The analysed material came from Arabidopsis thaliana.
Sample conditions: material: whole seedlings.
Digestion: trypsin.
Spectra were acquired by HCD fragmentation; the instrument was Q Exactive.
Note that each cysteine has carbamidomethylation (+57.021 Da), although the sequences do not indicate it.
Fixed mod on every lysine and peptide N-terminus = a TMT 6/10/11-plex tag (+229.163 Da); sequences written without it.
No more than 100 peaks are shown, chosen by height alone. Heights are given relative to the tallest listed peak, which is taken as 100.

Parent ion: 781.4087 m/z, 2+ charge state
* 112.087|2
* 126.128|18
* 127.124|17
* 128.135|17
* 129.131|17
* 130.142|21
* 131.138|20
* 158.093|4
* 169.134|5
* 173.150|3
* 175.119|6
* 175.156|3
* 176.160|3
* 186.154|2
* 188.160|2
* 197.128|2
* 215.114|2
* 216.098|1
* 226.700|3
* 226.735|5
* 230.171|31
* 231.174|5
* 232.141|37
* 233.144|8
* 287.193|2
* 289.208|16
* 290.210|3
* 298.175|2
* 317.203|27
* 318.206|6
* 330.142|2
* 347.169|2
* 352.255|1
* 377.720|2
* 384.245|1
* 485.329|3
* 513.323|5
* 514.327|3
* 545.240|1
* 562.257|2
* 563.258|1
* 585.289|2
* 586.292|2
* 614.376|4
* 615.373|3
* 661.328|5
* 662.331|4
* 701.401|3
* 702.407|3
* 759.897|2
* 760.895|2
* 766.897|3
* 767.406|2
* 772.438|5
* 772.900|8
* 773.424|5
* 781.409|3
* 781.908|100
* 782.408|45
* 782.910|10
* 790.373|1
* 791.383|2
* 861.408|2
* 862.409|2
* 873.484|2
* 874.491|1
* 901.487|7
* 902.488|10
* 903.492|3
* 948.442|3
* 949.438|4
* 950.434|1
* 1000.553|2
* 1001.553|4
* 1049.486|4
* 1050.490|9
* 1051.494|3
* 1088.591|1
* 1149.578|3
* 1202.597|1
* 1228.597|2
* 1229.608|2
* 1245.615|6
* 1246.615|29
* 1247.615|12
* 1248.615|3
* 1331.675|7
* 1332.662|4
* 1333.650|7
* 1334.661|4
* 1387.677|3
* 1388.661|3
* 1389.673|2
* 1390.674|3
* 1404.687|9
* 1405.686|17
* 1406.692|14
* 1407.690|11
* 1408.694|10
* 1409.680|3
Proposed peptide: SPVTSAEVSQDGR - 0.99
Mods: only the fixed ones; Theoretical neutral mass: 1560.7947 Da; Error: +5.2 ppm; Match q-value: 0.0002; Observed mass: 1560.803 Da
Assigned peaks: y2 at 232.141; whole tag at 230.171; b1 at 317.203; tag reporter at 130.142; tag reporter at 131.138; tag reporter at 126.128; tag reporter at 129.131; tag reporter at 128.135; tag reporter at 127.124; a1 at 289.208; y2 isotope at 233.144; parent-NH3 2+ at 772.900; b7 at 901.487; y12 at 1245.615; y1 at 175.119; b1 isotope at 318.206; whole tag isotope at 231.174; internal-PV-CO at 169.134; b3 at 513.323; y6 at 661.328; b6 at 772.438; y1-NH3 at 158.093; y10 at 1049.486; y6 isotope at 662.331; b4 at 614.376; parent 2+ at 781.409; y9 at 948.442; b5 at 701.401; a3 at 485.329; b3 isotope at 514.327; b12 isotope at 1388.661; b12 at 1387.677; a1 isotope at 290.210; b5 isotope at 702.407; b12 3rd isotope at 1390.674; b4 isotope at 615.373; b12 2nd isotope at 1389.673; y5 at 562.257; immonium R-NH3 at 112.087; b8 at 1000.553; y3-NH3 at 330.142; y2-NH3 at 215.114; y8 at 861.408; internal-PVTSAE at 585.289; internal-PV at 197.128; y3 at 347.169; y12-NH3 at 1228.597; internal-PVT at 298.175; a7 at 873.484; y12-NH3 isotope at 1229.608; a7 isotope at 874.491; y7 at 790.373; y5 isotope at 563.258; y5-NH3 at 545.240; internal-SQ at 216.098